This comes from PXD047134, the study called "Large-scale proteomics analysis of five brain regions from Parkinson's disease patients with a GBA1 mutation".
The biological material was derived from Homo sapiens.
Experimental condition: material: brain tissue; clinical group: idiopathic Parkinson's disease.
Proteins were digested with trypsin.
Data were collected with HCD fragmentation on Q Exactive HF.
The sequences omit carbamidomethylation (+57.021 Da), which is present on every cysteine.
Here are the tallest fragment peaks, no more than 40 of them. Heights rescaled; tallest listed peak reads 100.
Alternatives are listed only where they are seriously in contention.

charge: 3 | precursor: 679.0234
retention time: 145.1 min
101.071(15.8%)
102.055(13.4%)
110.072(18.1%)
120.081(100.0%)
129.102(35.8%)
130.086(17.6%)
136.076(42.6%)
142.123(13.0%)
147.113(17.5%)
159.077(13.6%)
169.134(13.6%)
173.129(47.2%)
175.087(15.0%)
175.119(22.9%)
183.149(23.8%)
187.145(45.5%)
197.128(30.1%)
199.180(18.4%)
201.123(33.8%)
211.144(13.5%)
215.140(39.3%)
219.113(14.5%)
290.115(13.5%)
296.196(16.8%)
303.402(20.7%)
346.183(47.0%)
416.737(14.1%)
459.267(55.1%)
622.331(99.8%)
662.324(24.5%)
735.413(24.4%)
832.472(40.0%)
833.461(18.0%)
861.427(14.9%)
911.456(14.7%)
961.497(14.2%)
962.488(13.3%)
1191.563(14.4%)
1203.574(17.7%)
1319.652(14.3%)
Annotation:
* 175.12 = y1
* 346.18 = y3
* 459.27 = y4
* 622.33 = y5
* 735.41 = y6
* 832.47 = y7
* 416.74 = y7^2
* 1191.56 = y10
* 1319.65 = y11
* 861.43 = y14^2
* 215.14 = b2
* 197.13 = b2-H2O
* 296.20 = b3-H2O
* 187.15 = a2
* 173.13 = internal TV-CO
* 183.15 = internal PL-CO
* 201.12 = internal TV
* 211.14 = internal PL
* 290.12 = internal SW[Oxidation]
* 102.06 = E immonium
* 136.08 = Y immonium
Candidate peptides:
1. LTVSW[Oxidation]LKDDEPLYIGNR [medium, 70%]
Neutral mass: 2034.048 Da